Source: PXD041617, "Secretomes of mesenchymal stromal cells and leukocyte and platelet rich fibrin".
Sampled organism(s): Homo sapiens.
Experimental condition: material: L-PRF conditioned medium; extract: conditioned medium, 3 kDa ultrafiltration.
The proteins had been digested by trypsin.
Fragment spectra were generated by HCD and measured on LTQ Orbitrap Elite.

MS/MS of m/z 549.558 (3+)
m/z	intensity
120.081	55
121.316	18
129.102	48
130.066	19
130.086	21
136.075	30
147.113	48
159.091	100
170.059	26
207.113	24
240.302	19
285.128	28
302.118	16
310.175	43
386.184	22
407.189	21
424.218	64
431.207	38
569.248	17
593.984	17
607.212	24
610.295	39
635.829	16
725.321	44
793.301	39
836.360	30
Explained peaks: {"immonium F": 120.081, "y1-H2O": 129.102, "y1-NH3": 130.086, "immonium Y": 136.075, "y1": 147.113, "immonium W": 159.091, "y2": 310.175, "y3-NH3": 407.189, "y3": 424.218, "b3": 431.207, "y4": 610.295, "y5": 725.321, "b6": 793.301, "y6-H2O": 836.360}
First choice: WPFC[Carbamidomethyl]SDEDWNYK [very strong, 99%]
Mods: carbamidomethylation on C4
Explained intensity: 71%
Bond coverage: 7 of 11
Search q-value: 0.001
Taxon: Homo sapiens